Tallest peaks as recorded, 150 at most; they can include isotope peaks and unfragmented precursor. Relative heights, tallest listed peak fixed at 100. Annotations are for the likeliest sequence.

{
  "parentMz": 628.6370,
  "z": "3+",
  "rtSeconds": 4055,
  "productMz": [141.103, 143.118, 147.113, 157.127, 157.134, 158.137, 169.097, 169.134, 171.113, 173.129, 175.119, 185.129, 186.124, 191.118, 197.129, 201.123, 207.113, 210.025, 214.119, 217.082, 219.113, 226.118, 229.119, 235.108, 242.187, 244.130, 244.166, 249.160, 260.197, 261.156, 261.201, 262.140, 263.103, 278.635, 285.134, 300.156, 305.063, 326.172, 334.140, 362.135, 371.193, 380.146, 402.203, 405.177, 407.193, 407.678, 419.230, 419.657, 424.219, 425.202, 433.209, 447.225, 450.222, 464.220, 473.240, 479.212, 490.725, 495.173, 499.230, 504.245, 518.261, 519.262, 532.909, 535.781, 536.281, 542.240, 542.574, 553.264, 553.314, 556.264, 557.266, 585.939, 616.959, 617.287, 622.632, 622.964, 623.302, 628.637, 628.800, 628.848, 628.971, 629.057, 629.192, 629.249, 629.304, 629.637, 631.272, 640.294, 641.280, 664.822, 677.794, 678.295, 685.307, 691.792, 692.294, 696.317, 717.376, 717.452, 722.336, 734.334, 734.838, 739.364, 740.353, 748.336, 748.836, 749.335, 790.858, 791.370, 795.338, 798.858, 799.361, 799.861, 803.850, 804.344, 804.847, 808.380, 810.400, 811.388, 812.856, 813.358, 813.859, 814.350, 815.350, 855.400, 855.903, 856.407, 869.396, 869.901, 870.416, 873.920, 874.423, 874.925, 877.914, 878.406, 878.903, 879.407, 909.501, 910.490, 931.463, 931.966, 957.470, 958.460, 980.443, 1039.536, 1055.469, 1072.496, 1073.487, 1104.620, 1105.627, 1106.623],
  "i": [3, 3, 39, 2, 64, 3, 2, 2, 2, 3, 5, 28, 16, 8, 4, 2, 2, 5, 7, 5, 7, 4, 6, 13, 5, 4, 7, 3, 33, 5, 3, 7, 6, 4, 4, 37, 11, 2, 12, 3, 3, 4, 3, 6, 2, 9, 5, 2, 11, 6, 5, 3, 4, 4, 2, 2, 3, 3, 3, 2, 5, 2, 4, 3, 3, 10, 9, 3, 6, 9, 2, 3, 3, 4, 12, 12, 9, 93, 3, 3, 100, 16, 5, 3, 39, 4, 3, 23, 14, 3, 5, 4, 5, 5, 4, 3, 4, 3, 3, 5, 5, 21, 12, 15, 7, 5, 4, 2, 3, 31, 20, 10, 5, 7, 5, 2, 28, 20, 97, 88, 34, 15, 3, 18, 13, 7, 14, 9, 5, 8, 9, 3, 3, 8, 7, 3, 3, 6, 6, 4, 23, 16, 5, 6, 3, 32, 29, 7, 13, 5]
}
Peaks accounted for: no ion series assigned
Peptide call: no confident match
Precursor neutral mass: 1882.889 Da

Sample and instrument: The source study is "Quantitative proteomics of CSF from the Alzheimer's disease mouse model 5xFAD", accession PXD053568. The specimen is from Mus musculus. The sample: material: cerebrospinal fluid. Proteolysis was carried out with trypsin. Spectra from Q Exactive HF, fragmentation method HCD.